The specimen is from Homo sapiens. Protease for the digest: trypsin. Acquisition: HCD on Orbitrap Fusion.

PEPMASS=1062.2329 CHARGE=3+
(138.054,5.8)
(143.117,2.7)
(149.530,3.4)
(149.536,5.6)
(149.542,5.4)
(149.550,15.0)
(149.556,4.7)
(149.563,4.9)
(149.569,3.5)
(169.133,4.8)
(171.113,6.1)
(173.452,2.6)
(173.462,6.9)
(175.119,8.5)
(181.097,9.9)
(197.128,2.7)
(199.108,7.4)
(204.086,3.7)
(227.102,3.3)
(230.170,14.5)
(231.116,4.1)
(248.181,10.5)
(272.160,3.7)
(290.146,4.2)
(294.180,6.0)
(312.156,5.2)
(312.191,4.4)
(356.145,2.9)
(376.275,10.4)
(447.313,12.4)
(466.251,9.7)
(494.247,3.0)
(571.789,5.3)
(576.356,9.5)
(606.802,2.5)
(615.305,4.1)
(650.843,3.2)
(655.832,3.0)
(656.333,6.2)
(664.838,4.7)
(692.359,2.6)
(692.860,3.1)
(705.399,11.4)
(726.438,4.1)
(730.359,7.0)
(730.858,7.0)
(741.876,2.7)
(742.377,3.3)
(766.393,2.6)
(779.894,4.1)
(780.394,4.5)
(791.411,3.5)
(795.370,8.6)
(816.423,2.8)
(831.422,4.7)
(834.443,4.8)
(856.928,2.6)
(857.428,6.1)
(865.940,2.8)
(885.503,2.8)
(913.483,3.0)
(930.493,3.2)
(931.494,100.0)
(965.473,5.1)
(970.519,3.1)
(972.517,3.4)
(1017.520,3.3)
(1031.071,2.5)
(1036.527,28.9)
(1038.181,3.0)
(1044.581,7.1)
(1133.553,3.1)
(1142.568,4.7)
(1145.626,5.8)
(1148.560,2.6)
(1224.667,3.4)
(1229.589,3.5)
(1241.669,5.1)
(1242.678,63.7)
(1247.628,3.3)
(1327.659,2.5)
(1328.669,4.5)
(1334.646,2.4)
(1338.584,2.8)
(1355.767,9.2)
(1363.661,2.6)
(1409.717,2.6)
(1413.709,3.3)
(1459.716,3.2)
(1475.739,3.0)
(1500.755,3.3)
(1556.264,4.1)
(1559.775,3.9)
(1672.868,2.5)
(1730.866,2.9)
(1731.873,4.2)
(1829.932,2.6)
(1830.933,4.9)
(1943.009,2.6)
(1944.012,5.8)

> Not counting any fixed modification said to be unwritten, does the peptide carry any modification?
Yes, record a TMT 6/10/11-plex tag on K8 and a TMT 6/10/11-plex tag on K25.

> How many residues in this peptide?
25 residues long.

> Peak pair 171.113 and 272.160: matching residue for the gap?
The residue matching the gap of 101.047 is threonine (T), residue mass 101.048.

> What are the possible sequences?
VATPVDWK(tmt)DGDSVMVLPTIPEEEAK(tmt)
P(correct): 99%

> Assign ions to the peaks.
a2 = 143.117, int PV-CO = 169.133, b2 = 171.113, int TP-H2O = 181.097, int PV = 197.128, int TP = 199.108, int PE = 227.102, cleaved tag = 230.170, int VM = 231.116, b3 = 272.160, int LPT-H2O = 294.180, int PVD = 312.156, int LPT = 312.191, int PEE = 356.145, y1 = 376.275, y2 = 447.313, y6(2+) = 466.251, y3 = 576.356, y4 = 705.399, b12-H2O(2+) = 741.876, b12-H2O(2+) M+1 = 742.377, b13-H2O(2+) = 791.411, y5-H2O = 816.423, y5 = 834.443, b14-H2O(2+) = 856.928, b14-NH3(2+) = 857.428, b14(2+) = 865.940, y6-H2O = 913.483, y6 = 931.494, int PVDWK(tmt)D = 970.519, y16(2+) = 972.517, y7 = 1044.581, y8 = 1145.626, b9 = 1241.669, y9 = 1242.678, y10 = 1355.767, b11 = 1413.709, b12 = 1500.755, b14 = 1730.866, b14 M+1 = 1731.873, b15 = 1829.932, b15 M+1 = 1830.933, b16 = 1943.009, y16 = 1944.012